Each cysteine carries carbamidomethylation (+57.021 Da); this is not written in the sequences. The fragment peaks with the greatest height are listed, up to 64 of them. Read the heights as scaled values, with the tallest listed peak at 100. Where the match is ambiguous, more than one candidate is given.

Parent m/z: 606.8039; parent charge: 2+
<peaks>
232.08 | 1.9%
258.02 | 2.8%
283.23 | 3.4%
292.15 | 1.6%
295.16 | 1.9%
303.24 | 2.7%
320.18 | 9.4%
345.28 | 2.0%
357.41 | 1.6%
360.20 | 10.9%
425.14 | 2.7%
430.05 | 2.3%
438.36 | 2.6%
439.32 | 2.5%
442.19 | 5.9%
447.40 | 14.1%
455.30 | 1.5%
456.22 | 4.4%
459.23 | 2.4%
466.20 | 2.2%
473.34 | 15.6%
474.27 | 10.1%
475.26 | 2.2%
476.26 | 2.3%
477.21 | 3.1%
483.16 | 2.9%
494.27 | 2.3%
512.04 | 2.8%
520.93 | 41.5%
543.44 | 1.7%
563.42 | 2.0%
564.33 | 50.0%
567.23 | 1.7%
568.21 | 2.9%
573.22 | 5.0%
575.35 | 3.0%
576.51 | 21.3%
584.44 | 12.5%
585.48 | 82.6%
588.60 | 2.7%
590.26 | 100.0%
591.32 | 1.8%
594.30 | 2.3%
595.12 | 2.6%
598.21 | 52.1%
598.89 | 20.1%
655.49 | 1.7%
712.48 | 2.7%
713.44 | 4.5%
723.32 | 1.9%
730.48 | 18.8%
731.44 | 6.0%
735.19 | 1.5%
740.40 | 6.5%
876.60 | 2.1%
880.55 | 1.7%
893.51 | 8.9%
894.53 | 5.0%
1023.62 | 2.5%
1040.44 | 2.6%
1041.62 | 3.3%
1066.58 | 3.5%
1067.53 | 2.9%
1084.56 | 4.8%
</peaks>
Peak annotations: 303.24: y2 | 360.20: y3 | 473.34: y4 | 730.48: y6 | 893.51: y7 | 447.40: y7^2 | 520.93: y8^2 | 320.18: b2 | 483.16: b3 | 740.40: b5 | 1066.58: b8 | 584.44: y5-18 | 712.48: y6-18 | 713.44: y6-17 | 876.60: y7-17 | 1023.62: y8-17 | 594.30: b4-17 | 723.32: b5-17 | 292.15: a2 | 598.21: precursor-18^2 | 731.44: y6 isotope | 894.53: y7 isotope | 1067.53: b8 isotope
Candidates:
1) [Carbamyl]-EFYQEIGRK (probable)
Calculated monoisotopic mass: 1211.5935 Da
Precursor mass error: -0.2 ppm
Share of listed intensity explained: 38%
Cleavages seen: 7 of 8
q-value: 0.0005
Species: Bacillus subtilis
Order not fixed by the main ion series: Q4-E5

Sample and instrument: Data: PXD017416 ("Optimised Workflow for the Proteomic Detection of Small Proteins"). The sample derives from Bacillus subtilis subsp. subtilis str. 168. Recorded for this sample: strain: 168 trp+; material: cells; extract: Lys-C digest; method: LTQ Orbitrap Elite, CID. Frag. method: CID. Fragment m/z values are accurate only to about 0.5.